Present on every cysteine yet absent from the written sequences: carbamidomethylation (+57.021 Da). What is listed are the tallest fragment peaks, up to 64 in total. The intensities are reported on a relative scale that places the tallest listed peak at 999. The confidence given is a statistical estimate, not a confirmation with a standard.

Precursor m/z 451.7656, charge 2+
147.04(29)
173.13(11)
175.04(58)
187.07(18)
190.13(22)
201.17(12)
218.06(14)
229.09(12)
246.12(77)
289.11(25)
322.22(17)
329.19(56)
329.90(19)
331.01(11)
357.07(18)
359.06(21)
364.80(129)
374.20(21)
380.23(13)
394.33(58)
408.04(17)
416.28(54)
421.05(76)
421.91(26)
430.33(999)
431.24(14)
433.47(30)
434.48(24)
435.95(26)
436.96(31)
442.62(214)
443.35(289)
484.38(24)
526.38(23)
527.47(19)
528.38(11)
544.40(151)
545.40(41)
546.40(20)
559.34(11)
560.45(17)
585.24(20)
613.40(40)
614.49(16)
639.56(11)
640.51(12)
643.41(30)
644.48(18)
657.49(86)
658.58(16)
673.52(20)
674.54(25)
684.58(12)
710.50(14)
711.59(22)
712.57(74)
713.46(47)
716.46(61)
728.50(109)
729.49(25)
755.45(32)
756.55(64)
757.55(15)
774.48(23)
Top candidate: (+43.01)-MALQRLK
Estimated probability: 0.90
Competing matches: nothing close
PTMs: carbamylation on the N-terminus | Formula: C38H71N13O10S | Calculated mass: 901.5168 Da | Precursor mass error: -0.1 ppm | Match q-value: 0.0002 | From protein: Chaperone protein DnaK (dnaK, P17820) | Residues: 227-233 | Organism: Bacillus subtilis | Precursor neutral mass: 901.517 Da | Order not shown by the fragments: none
What each peak is: b1 175.04, b2 246.12, y6++ 364.80, y3 416.28, parent-H2O++ 442.62, y4-H2O 526.38, y4 544.40, y4 isotope 545.40, b5 643.41, y5 657.49, y5 isotope 658.58, y6 728.50, y6 isotope 729.49, b6 756.55, b6 isotope 757.55

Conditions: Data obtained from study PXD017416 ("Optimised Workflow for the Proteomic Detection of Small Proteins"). The specimen is from Bacillus subtilis subsp. subtilis str. 168. Sample conditions: strain: 168 trp+; material: cells; extract: Lys-C digest; method: LTQ Orbitrap Elite, CID. How were the ions fragmented? By CID. Fragment masses are of low resolution, good to about 0.5 m/z.